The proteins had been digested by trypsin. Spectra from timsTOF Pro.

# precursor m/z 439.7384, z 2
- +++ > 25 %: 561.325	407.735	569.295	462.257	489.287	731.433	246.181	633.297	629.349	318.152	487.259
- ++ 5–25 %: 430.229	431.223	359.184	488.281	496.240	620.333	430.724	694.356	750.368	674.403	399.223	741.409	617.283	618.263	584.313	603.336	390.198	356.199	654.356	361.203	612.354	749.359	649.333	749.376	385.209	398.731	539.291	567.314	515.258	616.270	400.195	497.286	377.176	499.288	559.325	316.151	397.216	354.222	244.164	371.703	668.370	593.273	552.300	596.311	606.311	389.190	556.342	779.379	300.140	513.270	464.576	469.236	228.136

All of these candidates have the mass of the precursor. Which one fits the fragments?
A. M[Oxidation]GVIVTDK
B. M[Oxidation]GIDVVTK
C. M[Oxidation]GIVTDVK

C = M[Oxidation]GIVTDVK. Matched b and y ions by option: 3 for A, 4 for B and 8 for C.

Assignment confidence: 99%
Peak assignments: 246.181 is y2 +VK, 361.203 is y3 +D, 462.257 is y4 +T, 561.325 is y5 +V, 674.403 is y6 +I, 731.433 is y7 +G, 318.152 is b3 +M[Oxidation]GI, 633.297 is b6 +VTD, 300.140 is b3-18, 569.295 is b6-64, 407.735 is prec-64^2, 430.724 is prec-18^2, 431.223 is prec-17^2, 316.151 is int VTD